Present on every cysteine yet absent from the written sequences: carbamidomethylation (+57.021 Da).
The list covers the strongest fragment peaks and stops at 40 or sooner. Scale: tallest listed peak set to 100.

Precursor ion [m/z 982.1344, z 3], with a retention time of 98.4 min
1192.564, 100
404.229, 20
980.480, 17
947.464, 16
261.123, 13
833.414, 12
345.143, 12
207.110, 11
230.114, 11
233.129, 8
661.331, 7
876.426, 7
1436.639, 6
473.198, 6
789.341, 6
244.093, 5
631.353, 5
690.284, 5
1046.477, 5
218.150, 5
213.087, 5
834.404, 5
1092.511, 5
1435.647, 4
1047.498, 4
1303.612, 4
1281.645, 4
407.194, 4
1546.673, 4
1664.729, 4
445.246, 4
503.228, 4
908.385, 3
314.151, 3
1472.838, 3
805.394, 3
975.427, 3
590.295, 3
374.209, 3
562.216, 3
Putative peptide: SFPYLASCLAAVTQDQPDFSDQVWAK
Match probability: 90%
Mass error: +2.2 ppm
Share of listed intensity explained: 77%
Backbone bonds with an ion: 8 of 25
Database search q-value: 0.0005
Neutral mass: 2943.381 Da
Peak identities:
y2: 218.150
y3: 404.229
y5: 631.353
y7: 833.414
y8: 980.480
y10: 1192.564
y12: 1435.647
y14: 1664.729
y11-NH3: 1303.612
y13-NH3: 1546.673
b3-H2O: 314.151
b5-H2O: 590.295
b6-H2O: 661.331
b8-H2O: 908.385
b10-H2O: 1092.511
a2: 207.110
internal PD: 213.087
internal TQ: 230.114
internal PY-CO: 233.129
internal QD: 244.093
internal PY: 261.123
internal PYL: 374.209
internal PYLA: 445.246
internal TQDQ: 473.198
internal PDFSD: 562.216
y12 isotope: 1436.639

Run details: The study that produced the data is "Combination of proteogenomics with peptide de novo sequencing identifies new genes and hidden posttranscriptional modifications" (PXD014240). Sample origin: Sordaria macrospora. Experimental condition: strain: R19027 (wild type); genotype: wild type; genome: PRJNA391581; material: mycelium; time: 7 days; medium: BMM liquid medium; method: trypsin digestion, pH 8. Proteins were cut into peptides with trypsin.